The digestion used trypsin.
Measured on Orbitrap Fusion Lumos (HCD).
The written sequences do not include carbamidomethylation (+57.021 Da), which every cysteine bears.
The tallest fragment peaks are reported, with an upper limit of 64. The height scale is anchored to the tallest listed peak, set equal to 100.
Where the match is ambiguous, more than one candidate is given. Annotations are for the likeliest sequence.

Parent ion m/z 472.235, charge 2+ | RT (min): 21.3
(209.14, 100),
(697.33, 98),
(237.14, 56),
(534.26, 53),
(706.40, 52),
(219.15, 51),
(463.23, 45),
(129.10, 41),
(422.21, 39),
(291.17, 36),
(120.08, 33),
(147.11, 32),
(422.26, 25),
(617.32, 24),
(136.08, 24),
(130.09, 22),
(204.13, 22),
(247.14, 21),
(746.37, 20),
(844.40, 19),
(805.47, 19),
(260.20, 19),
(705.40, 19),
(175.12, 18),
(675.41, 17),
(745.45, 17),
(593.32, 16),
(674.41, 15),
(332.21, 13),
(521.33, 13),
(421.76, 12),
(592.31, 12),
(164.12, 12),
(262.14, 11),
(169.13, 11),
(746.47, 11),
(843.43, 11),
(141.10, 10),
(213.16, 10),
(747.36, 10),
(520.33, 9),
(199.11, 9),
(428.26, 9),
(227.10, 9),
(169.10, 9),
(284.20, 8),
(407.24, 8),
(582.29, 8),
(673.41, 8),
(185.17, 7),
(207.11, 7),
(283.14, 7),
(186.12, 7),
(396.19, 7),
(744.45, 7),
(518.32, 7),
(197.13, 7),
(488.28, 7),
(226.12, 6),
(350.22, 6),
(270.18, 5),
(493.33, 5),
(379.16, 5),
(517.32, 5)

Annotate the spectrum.
175.12 y1 +R
463.23 y5
534.26 y6 +A
697.33 y7 +Y
844.40 y8 +F
247.14 b2 +VF
219.15 a2
120.08 immonium F
136.08 immonium Y

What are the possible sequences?
VFYAGGSSR
Estimated probability: 0.99
Probably mixed in: HVIGIMSGK (2+), giving y1 147.11, y2 204.13, b2 237.14, y3 291.17, b3 350.22, b4 407.24, b5 520.33, y6 592.31, y7 705.40